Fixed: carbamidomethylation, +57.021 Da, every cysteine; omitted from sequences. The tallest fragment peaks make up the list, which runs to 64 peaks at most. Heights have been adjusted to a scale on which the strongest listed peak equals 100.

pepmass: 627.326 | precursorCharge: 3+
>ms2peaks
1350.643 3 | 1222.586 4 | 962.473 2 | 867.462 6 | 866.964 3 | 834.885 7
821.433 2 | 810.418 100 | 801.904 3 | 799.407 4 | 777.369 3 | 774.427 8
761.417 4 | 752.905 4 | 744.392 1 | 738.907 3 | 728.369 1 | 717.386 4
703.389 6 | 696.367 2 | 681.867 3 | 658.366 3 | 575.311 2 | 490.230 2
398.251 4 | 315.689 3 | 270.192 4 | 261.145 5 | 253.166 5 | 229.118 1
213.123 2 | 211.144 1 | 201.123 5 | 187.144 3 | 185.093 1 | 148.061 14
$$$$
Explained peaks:
148.061  y1
261.145  y2
270.192  b2
398.251  b3
658.366  b5
821.433  b6
575.311  b9++
681.867  b11++
717.386  b12++
752.905  b13++
810.418  b14++
866.964  b15++
253.166  b2-NH3
744.392  b13-NH3++
801.904  b14-NH3++
201.123  int. DI-CO
229.118  int. DI
Top candidate: LRQPYYATRVNAADIE
Match confidence: 99%
Modified residues: none
Theoretical neutral mass: 1878.9588 Da
Intensity explained: 71%
Bonds covered: 10 of 15
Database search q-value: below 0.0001
Protein's organism: Mus musculus
Measured neutral mass: 1878.956 Da
Order not fixed by the main ion series: L1-R2, P4-Y5, A7-R9, V10-N11

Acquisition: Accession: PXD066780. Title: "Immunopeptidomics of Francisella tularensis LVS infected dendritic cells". The study identifies MHC class II peptides from Francisella tularensis presented by mouse bone marrow-derived dendritic cells infected with the LVS strain or its dsbA deletion mutant, with lipopolysaccharide-stimulated uninfected cells as controls. It also compares the proteomes of in vitro cultured LVS and LVS dsbA mutant bacteria by label-free quantitation. Enzyme: none (no digestion step). The peptides were measured on Q Exactive.